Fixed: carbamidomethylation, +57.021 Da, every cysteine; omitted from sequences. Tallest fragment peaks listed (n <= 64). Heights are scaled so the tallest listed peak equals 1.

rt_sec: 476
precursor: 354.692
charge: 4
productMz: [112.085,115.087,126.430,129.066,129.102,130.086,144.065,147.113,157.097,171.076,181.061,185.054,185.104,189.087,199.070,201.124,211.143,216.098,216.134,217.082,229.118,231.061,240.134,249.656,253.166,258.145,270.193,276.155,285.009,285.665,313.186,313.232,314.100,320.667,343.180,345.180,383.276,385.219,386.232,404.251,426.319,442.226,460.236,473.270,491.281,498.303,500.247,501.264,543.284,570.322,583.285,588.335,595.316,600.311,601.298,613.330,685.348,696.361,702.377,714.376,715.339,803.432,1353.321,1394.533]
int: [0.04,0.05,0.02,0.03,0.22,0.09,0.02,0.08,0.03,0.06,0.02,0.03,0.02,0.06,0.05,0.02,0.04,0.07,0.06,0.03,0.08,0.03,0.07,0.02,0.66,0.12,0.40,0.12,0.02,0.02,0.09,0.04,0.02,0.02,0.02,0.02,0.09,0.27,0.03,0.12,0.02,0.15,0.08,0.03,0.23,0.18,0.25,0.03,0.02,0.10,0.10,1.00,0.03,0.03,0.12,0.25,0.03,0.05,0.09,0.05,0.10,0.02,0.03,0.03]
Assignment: LRLDDTNPSKEK
Assignment confidence: 99%
Could also be: none
Modifications: none
Molecular formula: C59H102N18O22
Calculated mass: 1414.7416 Da
Share of listed intensity explained: 83%
Bonds covered: 10 of 11
Organism: Sordaria macrospora
Stretches of unproven order: L1-R2
Peak identities: 147.113 [y1]; 276.155 [y2]; 404.251 [y3]; 491.281 [y4]; 588.335 [y5]; 702.377 [y6]; 803.432 [y7]; 270.193 [b2]; 383.276 [b3]; 498.303 [b4]; 249.656 [b4^2]; 613.330 [b5]; 714.376 [b6]; 129.102 [y1-H2O]; 130.086 [y1-NH3]; 258.145 [y2-H2O]; 473.270 [y4-H2O]; 570.322 [y5-H2O]; 285.665 [y5-H2O^2]; 685.348 [y6-NH3]; 343.180 [y6-NH3^2]; 253.166 [b2-NH3]; 595.316 [b5-H2O]; 696.361 [b6-H2O]; 189.087 [int. DT-CO]; 199.070 [int. DT-H2O]; 201.124 [int. LD-CO]; 216.098 [int. TN]; 216.134 [int. SK]; 217.082 [int. DT]; 229.118 [int. LD]; 231.061 [int. DD]; 313.186 [int. PSK]; 385.219 [int. RLD]; 442.226 [int. PSKE]; 500.247 [int. RLDD]; 112.085 [immonium R-NH3]

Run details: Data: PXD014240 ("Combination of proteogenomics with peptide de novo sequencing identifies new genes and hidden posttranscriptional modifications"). The origin of the sample is Sordaria macrospora. The protein sample was treated with trypsin for digestion.